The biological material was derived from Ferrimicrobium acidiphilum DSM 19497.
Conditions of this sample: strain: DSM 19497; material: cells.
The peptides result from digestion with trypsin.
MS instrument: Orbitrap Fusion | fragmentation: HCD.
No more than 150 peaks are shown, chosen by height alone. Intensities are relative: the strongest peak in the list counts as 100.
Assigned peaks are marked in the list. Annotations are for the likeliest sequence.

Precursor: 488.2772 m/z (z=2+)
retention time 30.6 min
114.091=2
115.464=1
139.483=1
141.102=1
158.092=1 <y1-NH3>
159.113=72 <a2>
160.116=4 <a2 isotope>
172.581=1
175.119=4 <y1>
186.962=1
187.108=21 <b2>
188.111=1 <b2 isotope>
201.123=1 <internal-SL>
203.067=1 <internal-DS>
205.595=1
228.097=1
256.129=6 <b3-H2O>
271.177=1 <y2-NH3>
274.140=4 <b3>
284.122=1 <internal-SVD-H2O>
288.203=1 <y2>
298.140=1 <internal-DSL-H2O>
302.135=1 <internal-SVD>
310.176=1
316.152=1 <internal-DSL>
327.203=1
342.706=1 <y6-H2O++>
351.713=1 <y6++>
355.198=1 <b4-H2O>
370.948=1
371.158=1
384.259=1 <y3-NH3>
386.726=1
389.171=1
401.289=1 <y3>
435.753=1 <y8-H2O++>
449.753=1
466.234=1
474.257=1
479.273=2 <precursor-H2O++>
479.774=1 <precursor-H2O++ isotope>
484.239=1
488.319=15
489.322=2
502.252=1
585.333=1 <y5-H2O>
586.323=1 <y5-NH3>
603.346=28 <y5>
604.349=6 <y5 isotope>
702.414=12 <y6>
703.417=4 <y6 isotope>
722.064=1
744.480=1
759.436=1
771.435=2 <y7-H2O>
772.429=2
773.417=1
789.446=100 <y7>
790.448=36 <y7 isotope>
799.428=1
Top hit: SVSVDSLLR
Posterior probability: 99%
Modified residues: none
Formula: C41H74N12O15
Precursor error: +0.2 ppm
Source protein: Phenylalanine--tRNA ligase beta subunit (pheT, A0A0D8FSR6)
Residues: 730-738
Observed mass: 974.540 Da
Order not fixed by the main ion series: S1-V2, D5-S6